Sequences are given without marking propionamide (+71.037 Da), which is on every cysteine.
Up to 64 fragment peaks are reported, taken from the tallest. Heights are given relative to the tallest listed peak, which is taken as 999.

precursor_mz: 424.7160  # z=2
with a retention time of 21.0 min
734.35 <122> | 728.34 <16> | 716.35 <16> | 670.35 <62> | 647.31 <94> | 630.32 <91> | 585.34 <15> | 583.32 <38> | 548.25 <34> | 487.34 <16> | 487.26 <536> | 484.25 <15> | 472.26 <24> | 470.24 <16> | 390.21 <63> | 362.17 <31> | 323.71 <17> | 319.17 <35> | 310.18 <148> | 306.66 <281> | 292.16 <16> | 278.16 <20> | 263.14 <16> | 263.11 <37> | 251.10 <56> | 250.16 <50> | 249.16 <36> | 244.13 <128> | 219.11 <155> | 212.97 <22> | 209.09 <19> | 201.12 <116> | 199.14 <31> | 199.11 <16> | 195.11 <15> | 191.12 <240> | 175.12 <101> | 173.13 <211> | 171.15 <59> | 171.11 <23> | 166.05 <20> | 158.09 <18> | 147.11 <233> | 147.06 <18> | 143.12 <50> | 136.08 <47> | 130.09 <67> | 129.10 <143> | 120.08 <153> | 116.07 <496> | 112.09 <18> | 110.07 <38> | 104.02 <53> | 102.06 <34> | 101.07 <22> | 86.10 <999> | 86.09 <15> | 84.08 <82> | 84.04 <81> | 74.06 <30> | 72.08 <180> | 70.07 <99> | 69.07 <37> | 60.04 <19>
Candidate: AFE(me)PASGR (confidence 90%)
Molecular formula: C37H57N11O12; Cleavages seen: 5 of 7; Source protein: 4-trimethylaminobutyraldehyde dehydrogenase (ALDH9A1, Q2KJH9); Species: Bos taurus; Observed mass: 847.417 Da
Fragment assignments: 175.12 y1, 319.17 y3, 390.21 y4, 487.26 y5, 244.13 y5++, 630.32 y6, 219.11 b2, 362.17 b3, 158.09 y1-NH3, 470.24 y5-NH3, 306.66 y6-H2O++, 191.12 a2, 60.04 imm(S), 70.07 imm(P), 112.09 imm(R-NH3), 120.08 imm(F)

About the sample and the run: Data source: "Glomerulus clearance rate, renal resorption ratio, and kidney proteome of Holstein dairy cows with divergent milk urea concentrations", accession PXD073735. Taxonomy: Bos taurus. Sample conditions: strain: German Holstein; material: kidney cortex and medulla; medium: total mixed ration, 15% crude protein. The proteins underwent trypsin digestion. These spectra were measured on Q Exactive HF.